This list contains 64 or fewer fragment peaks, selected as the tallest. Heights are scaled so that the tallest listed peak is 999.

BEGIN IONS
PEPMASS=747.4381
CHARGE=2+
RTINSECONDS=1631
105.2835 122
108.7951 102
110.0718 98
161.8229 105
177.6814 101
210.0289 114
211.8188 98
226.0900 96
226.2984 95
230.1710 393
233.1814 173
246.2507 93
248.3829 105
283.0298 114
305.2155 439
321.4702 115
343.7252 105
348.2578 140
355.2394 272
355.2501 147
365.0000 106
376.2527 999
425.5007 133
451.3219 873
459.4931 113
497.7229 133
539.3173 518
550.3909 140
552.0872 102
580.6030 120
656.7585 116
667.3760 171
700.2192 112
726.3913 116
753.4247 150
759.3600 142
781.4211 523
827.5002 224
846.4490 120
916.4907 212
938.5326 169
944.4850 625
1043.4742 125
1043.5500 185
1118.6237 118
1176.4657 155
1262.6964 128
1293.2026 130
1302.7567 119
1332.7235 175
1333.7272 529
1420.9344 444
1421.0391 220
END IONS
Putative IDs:
  (tmtpro)-AYQNYVK(tmtpro) [0.99]
PTMs: a TMTpro tag on the N-terminus and a TMTpro tag on K7
Chemical formula: C57[13C]14H110N12[15N]4O18
Monoisotopic mass: 1492.8535 Da
Precursor error: +5.4 ppm
Neutral mass: 1492.862 Da
Order not shown by the fragments: none
Fragment assignments: 376.2527 [b1], 451.3219 [y1], 944.4850 [b5], 781.4211 [b4], 539.3173 [b2], 305.2155 [cleaved tag], 827.5002 [y4], 916.4907 [a5], 1043.5500 [b6], 667.3760 [b3], 938.5326 [y5-17], 753.4247 [a4], 550.3909 [y2], 348.2578 [a1], 1118.6237 [y6]

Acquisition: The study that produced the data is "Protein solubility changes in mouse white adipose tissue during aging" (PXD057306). Sampled organism(s): Mus musculus. The sample: run type: fraction series; material: white adipose tissue; fraction: basic pH reverse phase fraction 34. Proteolytic enzyme: trypsin. Spectra were acquired by HCD fragmentation; the instrument was Q Exactive HF.